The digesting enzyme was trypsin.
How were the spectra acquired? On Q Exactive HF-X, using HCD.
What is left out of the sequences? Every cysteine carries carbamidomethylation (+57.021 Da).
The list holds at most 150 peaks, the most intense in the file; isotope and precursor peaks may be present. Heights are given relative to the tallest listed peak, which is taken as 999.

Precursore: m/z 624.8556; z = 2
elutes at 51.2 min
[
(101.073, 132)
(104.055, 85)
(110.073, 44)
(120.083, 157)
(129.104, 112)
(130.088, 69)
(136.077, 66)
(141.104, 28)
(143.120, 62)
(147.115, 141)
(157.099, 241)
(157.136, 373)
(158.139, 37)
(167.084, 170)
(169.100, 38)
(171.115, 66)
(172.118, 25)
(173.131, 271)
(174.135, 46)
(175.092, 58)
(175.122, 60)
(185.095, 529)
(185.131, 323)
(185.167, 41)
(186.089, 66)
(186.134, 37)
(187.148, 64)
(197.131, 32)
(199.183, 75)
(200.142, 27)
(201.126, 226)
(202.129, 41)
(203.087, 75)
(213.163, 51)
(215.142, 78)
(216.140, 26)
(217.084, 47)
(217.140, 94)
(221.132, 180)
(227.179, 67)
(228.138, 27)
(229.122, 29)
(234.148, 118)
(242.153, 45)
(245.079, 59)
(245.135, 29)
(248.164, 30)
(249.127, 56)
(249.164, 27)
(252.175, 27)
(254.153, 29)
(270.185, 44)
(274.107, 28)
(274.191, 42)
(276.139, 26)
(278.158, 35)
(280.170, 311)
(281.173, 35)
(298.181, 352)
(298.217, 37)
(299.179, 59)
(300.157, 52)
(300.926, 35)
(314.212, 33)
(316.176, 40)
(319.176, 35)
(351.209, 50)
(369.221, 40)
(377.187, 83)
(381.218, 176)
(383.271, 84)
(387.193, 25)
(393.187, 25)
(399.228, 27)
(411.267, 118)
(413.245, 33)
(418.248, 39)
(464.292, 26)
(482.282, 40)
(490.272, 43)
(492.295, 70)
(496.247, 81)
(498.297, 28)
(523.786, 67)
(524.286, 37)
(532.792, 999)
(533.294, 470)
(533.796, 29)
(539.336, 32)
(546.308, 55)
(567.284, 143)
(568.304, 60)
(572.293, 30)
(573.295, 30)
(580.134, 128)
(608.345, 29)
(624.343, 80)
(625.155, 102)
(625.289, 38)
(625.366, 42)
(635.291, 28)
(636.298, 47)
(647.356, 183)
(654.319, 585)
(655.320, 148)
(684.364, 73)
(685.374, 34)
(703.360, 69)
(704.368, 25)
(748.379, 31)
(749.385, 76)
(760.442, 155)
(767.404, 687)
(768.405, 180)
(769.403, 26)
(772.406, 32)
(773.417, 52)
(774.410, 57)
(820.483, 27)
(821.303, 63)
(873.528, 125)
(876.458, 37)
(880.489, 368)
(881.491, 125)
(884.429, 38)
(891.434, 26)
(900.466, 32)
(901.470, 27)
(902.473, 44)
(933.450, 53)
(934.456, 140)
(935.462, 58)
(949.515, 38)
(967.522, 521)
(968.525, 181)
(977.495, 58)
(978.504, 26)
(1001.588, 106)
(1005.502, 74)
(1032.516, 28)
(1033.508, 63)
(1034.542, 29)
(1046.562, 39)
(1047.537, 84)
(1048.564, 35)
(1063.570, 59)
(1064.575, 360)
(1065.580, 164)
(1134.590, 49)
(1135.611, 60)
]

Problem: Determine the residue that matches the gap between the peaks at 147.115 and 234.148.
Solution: Gap of 87.033 observed, consistent with residue mass 87.032 for serine (S).

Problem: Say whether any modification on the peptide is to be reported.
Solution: No modification to report.

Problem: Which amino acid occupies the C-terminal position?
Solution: K = lysine.

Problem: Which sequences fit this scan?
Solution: IAPSILSADFSK
Match probability: 99%

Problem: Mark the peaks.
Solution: y10 2+ (532.792) | y7 (767.404) | y6 (654.319) | internal PS (185.095) | y9 (967.522) | y10 2+ isotope (533.294) | a2 (157.136) | y8 (880.489) | y10 (1064.575) | internal PSI (298.181) | b2 (185.131) | internal PSI-H2O (280.170) | internal SI-CO (173.131) | internal PS-CO (157.099) | internal SI (201.126) | y9 isotope (968.525) | y7 isotope (768.405) | y3 (381.218) | internal PS-H2O (167.084) | y10 isotope (1065.580) | immonium F (120.083) | y6 isotope (655.320) | y5 (567.284) | y1 (147.115) | y8 isotope (881.491) | y2 (234.148) | internal PSIL (411.267) | y1-H2O (129.104) | y4 (496.247) | internal IL-CO (199.183) | y1-NH3 (130.088) | y10-H2O 2+ (523.786) | internal IL (227.179) | y11 (1135.611) | b4-H2O (351.209) | internal SI-CO isotope (174.135) | internal SI isotope (202.129) | b4 (369.221) | y10-H2O (1046.562) | y9-H2O (949.515) | internal AP (169.100) | b2 isotope (186.134) | a2 isotope (158.139) | y10-H2O 2+ isotope (524.286) | internal PSI-H2O isotope (281.173) | internal SIL (314.212) | y10 2+ 2nd isotope (533.796) | internal SAD (274.107) | internal PSILS (498.297) | internal AP-CO (141.104) | y7 2nd isotope (769.403) | b5-H2O (464.292) | y2-H2O (216.140) | internal LSAD (387.193)
Probably co-isolated: TFQLLTQVSGR (2+), giving y1 (175.122) | b2 (249.127) | y3 (319.176) | b3 (377.187) | y4 (418.248) | b4 (490.272) | y5 (546.308) | y6 (647.356) | y7 (760.442) | y8 (873.528) | y9 (1001.588)